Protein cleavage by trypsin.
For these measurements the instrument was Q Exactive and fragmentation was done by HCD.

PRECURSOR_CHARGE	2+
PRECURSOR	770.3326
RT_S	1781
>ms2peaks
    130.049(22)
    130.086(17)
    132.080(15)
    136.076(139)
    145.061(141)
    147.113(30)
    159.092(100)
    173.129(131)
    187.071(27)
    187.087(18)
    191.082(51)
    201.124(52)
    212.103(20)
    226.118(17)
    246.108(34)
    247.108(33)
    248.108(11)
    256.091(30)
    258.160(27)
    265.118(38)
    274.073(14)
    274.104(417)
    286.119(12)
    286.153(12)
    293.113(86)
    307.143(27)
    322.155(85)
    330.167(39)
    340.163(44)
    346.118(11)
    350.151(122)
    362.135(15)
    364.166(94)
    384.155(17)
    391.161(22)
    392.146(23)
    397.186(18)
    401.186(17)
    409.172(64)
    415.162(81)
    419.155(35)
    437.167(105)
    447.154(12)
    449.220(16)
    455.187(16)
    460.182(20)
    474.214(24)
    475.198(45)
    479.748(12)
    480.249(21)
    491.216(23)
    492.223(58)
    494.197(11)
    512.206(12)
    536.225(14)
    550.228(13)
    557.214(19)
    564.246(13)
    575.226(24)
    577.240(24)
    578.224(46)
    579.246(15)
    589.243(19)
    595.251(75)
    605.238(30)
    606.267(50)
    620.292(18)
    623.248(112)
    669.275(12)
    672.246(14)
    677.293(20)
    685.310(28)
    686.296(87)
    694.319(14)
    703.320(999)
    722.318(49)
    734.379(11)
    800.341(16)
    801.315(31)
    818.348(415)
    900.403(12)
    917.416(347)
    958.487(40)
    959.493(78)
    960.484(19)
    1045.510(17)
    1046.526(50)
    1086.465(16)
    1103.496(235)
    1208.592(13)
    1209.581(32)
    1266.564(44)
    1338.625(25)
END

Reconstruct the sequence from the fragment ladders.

For the precursor at m/z 770.3326 in charge state 2+, the neutral mass is 1538.651 Da.

Take water plus a proton (19.018) as the start and read the y series from the C-terminus:
y1 147.113: +128.095 = K
y2 307.143: +160.030 = C(+57.02)
y3 364.166: +57.023 = G
y4 492.223: +128.057 = Q
y5 606.267: +114.044 = N
y6 703.320: +97.053 = P
y7 818.348: +115.028 = D
y8 917.416: +99.068 = V
y9 1103.496: +186.080 = W
y10 1266.564: +163.068 = Y
Intact peptide (MH+) less the final y ion: 273.09 = tentatively S + W, order unknown

Reading from the N-terminal end, the b series starts at a proton (1.007):
b2 145.061: +144.054 = tentatively G + S, order unknown
b3 274.104: +129.043 = E
b4 437.167: +163.063 = Y
b5 623.248: +186.081 = W
b6 722.318: +99.070 = V

What the steps support is {144.054}EYWVDPNQGC[Carbamidomethyl]K; they leave the rest open.

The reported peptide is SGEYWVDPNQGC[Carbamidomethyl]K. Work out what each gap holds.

SG accounts for the 144.054 gap (calc. 144.053).
Calculated mass 1538.646 Da; observed 1538.651 Da.

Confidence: 0.99
Annotation: {"y1-NH3": 130.086, "immonium Y": 136.076, "b2": 145.061, "y1": 147.113, "immonium W": 159.092, "internal GE": 187.071, "internal PN": 212.103, "a3": 246.108, "b3-H2O": 256.091, "internal WV-CO": 258.160, "internal EY-CO": 265.118, "b3": 274.104, "internal WV": 286.153, "internal EY": 293.113, "y2": 307.143, "internal YW-CO": 322.155, "internal PNQ": 340.163, "internal QGC[Carbamidomethyl]": 346.118, "internal YW": 350.151, "y3": 364.166, "internal PNQG": 397.186, "internal WVD": 401.186, "a4": 409.172, "b4-H2O": 419.155, "b4": 437.167, "internal YWV": 449.220, "internal DPNQ": 455.187, "y4-H2O": 474.214, "y4-NH3": 475.198, "y4": 492.223, "internal PNQGC[Carbamidomethyl]": 557.214, "internal YWVD": 564.246, "y5-NH3": 589.243, "a5": 595.251, "b5-H2O": 605.238, "y5": 606.267, "b5": 623.248, "y6-NH3": 686.296, "a6": 694.319, "y6": 703.320, "b6": 722.318, "y7-H2O": 800.341, "y7-NH3": 801.315, "y7": 818.348, "y8": 917.416, "y9-NH3": 1086.465, "y9": 1103.496, "y10": 1266.564}